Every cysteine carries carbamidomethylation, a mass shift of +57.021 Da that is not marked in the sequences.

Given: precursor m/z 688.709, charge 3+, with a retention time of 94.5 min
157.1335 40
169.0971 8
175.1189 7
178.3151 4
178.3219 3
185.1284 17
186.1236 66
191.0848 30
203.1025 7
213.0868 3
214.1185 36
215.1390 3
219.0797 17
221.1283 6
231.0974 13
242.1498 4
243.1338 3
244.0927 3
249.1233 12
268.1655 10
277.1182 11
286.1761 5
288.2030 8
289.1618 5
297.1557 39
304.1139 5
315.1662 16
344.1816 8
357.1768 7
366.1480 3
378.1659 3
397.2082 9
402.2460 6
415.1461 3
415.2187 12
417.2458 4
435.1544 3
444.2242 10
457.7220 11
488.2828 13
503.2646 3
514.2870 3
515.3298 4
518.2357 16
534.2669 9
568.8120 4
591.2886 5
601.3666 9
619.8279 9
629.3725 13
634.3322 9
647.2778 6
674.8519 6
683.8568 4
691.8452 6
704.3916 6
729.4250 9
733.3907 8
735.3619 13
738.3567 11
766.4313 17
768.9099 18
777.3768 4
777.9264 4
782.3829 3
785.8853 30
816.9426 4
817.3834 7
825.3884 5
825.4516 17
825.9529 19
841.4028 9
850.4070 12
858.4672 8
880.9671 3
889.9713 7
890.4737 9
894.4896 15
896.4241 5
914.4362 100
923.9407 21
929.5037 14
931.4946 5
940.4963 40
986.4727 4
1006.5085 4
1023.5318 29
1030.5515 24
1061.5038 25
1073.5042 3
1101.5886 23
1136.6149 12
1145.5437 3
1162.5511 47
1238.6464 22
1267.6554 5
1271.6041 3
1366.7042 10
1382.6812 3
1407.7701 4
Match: AITELAVQHATAEQIAELR (confidence 0.50); alternatively AITELAVQHATAEQLAELR (confidence 0.50)
Mass alone cannot separate the I and L versions.
Measured neutral mass: 2063.105 Da
Annotated peaks under the best match: a2 (157.1335); y17 2+ (940.4963); y9 (1030.5515); y10 (1101.5886); y11 (1238.6464); y15 2+ 13C (825.9529); y14 2+ (768.9099); b2 (185.1284); y15 2+ (825.4516); y8 (929.5037); y4 (488.2828); b4 (415.2187); y12 (1366.7042); b3-H2O (268.1655); y11 2+ (619.8279); y16 2+ 13C (890.4737); y6 (729.4250); b4-H2O (397.2082); y5 (601.3666); y2 (288.2030); y7 (858.4672); y13 2+ (733.3907); internal ITE (344.1816); y1 (175.1189); y16 2+ (889.9713); y12-H2O 2+ (674.8519); b3 (286.1761); y17-H2O 2+ (931.4946); y15-NH3 2+ (816.9426); y12 2+ (683.8568); y3 (417.2458); y16-H2O 2+ (880.9671)
Probable second peptide in the scan: SMFETADM(ox)IEQHNLLNR (3+), giving b2 (219.0797); y2 (289.1618); b3 (366.1480); y3 (402.2460); y4 (515.3298); y5 (629.3725); y6 (766.4313); y7 (894.4896); y8 (1023.5318); y9 (1136.6149)

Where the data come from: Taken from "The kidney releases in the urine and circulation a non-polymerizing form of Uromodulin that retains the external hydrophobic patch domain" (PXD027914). Experimental condition: organism: Homo sapiens; method: Orbitrap Fusion Lumos, trypsin digest, EThcD. The peptides come from proteins digested with trypsin. Peptide fragmentation: HCD.